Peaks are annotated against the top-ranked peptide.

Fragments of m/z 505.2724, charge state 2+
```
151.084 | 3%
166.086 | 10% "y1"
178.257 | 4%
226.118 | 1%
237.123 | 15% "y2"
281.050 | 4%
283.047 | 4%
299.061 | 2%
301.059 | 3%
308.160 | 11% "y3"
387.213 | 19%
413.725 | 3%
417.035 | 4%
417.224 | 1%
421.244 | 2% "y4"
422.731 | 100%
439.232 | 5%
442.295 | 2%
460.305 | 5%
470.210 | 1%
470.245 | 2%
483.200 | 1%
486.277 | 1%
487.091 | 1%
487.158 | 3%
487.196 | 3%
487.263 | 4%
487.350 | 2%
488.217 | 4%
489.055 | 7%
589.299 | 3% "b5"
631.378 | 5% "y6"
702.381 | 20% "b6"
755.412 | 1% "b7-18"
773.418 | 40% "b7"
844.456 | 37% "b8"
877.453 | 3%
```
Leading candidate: QYSPLLAAF
Match confidence: high
PTMs: none; Chemical formula: C49H72N10O13; Precursor mass error: +2.2 ppm; Intensity explained: 43%; Cleavages seen: 5 of 8; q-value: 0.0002; Species: Homo sapiens; Order not shown by the fragments: Q1-S3, P4-L5

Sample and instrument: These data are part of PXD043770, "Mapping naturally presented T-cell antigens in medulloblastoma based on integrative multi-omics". The sample analysed here came from Homo sapiens. Undigested sample; no protease applied. Fragmentation was carried out by CID, with Orbitrap Fusion Lumos as the instrument.